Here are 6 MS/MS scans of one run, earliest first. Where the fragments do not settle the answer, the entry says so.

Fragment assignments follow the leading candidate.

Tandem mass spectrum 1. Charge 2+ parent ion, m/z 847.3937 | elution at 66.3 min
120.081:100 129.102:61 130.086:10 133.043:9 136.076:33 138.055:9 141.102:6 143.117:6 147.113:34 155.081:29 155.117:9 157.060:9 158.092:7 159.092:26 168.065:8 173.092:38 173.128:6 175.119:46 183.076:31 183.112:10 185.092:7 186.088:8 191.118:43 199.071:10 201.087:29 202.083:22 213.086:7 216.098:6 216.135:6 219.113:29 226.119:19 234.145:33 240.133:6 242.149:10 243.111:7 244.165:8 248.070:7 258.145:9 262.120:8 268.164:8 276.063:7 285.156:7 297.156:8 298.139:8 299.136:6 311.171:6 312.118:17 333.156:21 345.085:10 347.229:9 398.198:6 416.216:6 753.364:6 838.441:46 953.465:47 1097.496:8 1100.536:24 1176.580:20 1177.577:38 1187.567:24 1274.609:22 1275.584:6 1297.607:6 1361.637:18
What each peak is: 120.081 (immonium F), 953.465 (y8), 175.119 (y1), 838.441 (y7), 191.118 (a2), 219.113 (b2), 1187.567 (y10), 1100.536 (y9), 1274.609 (y11), 333.156 (b3), 1361.637 (y12), 158.092 (y1-NH3)
Possible sequences:
- AFNSSSFN(deam)SNTFLTR (0.99)
Cleavages seen: 8 of 14
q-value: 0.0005
Observed mass: 1692.773 Da
Order not shown by the fragments: A1-F2, S9-T14

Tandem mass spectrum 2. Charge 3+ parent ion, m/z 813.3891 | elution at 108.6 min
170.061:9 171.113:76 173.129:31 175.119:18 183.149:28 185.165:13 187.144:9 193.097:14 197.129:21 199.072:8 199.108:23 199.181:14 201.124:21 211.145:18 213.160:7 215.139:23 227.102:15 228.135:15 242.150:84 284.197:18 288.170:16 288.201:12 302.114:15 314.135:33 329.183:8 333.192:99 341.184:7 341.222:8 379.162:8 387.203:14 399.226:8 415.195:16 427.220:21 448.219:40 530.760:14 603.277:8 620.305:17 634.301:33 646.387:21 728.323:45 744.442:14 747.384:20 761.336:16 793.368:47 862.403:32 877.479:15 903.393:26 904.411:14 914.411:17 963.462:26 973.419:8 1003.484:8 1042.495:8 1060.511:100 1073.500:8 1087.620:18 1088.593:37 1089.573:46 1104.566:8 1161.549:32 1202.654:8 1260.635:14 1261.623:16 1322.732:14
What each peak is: 1060.511 (y8), 333.192 (y2), 728.323 (internal-PTDLWD), 448.219 (y3), 314.135 (internal-PTD), 634.301 (y4), 862.403 (y6), 1161.549 (y9), 963.462 (y7), 427.220 (internal-PTDL), 747.384 (y5), 415.195 (internal-DLW), 228.135 (b2), 1260.635 (y10), 530.760 (y8^2), 399.226 (internal-VTPT), 1042.495 (y8-H2O), 341.222 (b3)
Possible sequences:
- (cam)-GILQYDMWNVTPTDLWDWK (0.40)
- GILQYDM(cam)WNVTPTDLWDWK (0.10)
Observed mass: 2437.145 Da

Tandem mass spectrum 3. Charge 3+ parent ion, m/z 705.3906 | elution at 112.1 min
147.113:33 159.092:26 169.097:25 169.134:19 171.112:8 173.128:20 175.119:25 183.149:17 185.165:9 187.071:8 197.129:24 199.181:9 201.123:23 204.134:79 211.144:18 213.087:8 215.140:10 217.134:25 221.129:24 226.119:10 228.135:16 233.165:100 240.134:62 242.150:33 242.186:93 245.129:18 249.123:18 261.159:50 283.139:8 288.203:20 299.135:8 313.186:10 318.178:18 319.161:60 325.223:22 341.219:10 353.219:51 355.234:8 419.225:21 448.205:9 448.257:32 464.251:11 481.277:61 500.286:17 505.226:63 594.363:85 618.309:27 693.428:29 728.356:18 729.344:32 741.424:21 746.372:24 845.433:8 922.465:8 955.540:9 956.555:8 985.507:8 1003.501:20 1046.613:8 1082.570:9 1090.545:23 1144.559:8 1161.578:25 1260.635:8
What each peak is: 233.165 (a2), 594.363 (internal-PAALQL), 204.134 (y2), 505.226 (y5), 240.134 (internal-PAA), 481.277 (internal-PAALQ), 319.161 (y3), 353.219 (internal-PAAL), 261.159 (b2), 147.113 (y1), 729.344 (y7-NH3), 618.309 (y6), 1161.578 (y12), 746.372 (y7), 1090.545 (y11), 741.424 (b7), 1003.501 (y10), 728.356 (y7-H2O), 500.286 (b5), 341.219 (internal-QLV), 313.186 (internal-ALQ), 448.205 (y4), 845.433 (y8), 355.234 (internal-LQL), 1144.559 (y12-NH3), 1260.635 (y13), 985.507 (y10-H2O)
Possible sequences:
- IFPAALQLVASGTVQLGEN(deam)GK (0.98)
Cleavages seen: 15 of 20
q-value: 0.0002
Observed mass: 2113.150 Da
Order not shown by the fragments: I1-F2, P3-A5, L6-Q7, G12-T13

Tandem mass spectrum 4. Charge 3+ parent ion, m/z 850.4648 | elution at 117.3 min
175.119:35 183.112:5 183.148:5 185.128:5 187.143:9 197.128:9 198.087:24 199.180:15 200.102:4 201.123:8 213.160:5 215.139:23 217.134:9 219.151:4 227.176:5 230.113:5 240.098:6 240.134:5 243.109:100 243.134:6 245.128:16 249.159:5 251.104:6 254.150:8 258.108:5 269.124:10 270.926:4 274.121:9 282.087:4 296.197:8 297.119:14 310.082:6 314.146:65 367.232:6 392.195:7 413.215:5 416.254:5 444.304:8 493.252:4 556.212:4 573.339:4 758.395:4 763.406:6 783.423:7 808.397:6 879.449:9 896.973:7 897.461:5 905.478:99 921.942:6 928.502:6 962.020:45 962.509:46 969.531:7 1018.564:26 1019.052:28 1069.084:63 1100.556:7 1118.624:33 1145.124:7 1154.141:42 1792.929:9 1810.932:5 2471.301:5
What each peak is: 243.109 (b2), 905.478 (y16^2), 314.146 (b3), 1069.084 (y19^2), 962.020 (y17^2), 1154.141 (y21^2), 175.119 (y1), 1118.624 (y20^2), 1018.564 (y18^2), 215.139 (internal-TL), 245.128 (internal-PF), 199.180 (internal-LL-CO), 297.119 (b3-NH3), 217.134 (internal-PF-CO), 197.128 (internal-TL-H2O), 1792.929 (y16-NH3), 187.143 (internal-TL-CO), 201.123 (internal-VT), 444.304 (y3), 1145.124 (y21-H2O^2), 783.423 (y14^2), 896.973 (y16-NH3^2), 392.195 (internal-PFF), 243.134 (internal-LE), 227.176 (internal-LL), 183.112 (internal-VT-H2O), 413.215 (b4), 200.102 (internal-QA)
Possible sequences:
- (cam)-GQAVTLLPFFTSLTGGSLEELRR (0.30)
Observed mass: 2548.373 Da

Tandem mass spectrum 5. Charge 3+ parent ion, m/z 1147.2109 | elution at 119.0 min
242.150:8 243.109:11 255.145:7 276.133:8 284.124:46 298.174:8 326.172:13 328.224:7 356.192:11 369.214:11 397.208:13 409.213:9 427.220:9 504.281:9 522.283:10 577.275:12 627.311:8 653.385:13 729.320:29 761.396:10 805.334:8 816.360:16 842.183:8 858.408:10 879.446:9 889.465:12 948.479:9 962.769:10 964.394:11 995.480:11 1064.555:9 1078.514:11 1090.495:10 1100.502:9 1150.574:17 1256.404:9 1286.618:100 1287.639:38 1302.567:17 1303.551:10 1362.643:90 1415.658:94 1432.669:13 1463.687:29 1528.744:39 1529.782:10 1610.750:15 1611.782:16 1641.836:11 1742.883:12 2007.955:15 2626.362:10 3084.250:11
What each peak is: 1415.658 (b13-NH3), 1362.643 (y11), 284.124 (internal-PEG), 1463.687 (y12), 1302.567 (b12-NH3), 1150.574 (y9), 1610.750 (y13), 326.172 (internal-PLD), 397.208 (internal-IPEG), 1432.669 (b13), 577.275 (y4), 889.465 (y7), 995.480 (y17-NH3^2), 243.109 (b2), 356.192 (b3), 1078.514 (b20-H2O^2), 858.408 (b16^2), 761.396 (y6)
Possible sequences:
- QNIPLDGHEADEIPEGLFTPDNFQALLEC(cam)R with an M+1 precursor (0.90)
Cleavages seen: 11 of 29
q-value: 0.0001
Observed mass: 3438.611 Da (M+1 peak)
Order not shown by the fragments: Q1-N2, P4-I13, P14-G16, P20-D21, N22-F23, A25-L26, L27-R30

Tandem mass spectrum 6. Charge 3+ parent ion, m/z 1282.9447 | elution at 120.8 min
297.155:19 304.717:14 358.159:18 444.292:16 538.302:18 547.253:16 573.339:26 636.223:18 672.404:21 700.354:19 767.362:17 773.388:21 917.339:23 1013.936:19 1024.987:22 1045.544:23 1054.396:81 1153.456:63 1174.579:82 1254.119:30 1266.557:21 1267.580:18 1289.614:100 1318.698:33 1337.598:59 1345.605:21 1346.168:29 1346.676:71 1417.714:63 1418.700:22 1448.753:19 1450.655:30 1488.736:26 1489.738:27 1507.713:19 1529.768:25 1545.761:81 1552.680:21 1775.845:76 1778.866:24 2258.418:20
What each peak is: 1289.614 (y11), 1174.579 (y10), 1545.761 (y14), 1054.396 (b9), 1775.845 (y16), 1346.676 (y24^2+i), 1153.456 (b10), 1417.714 (y12), 1337.598 (b12), 1254.119 (y22^2), 1450.655 (b13), 1346.168 (y24^2), 1489.738 (y13+i), 573.339 (y5), 1488.736 (y13), 1045.544 (y9), 917.339 (b8), 1024.987 (y18^2), 672.404 (y6), 1266.557 (b11), 773.388 (y14^2), 700.354 (y12-H2O^2), 358.159 (b3), 767.362 (b14-H2O^2), 444.292 (y4)
Possible sequences:
- VEEEDDAEHVLALTMLC(cam)LTEGAKDEC(cam)NVVEVVAR with an M+3 precursor (0.99)
Cleavages seen: 18 of 33
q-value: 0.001
Observed mass: 3845.812 Da (M+3 peak)
Order not shown by the fragments: V1-E3, E4-E8, T14-L16, C17-L18, T19-E20, C26-V28, V31-R34

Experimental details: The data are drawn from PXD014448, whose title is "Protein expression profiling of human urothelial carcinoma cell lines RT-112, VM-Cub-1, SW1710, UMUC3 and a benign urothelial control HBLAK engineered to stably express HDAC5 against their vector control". Sample: Homo sapiens. Sample details: strain: UM-UC-3; material: cultured cells; genotype: HDAC5 overexpression (lentiviral); health: urothelial carcinoma; medium: DMEM GlutaMAX with 10% fetal calf serum. Protein digestion was performed with trypsin. Fragmentation: HCD; instrument: Q Exactive.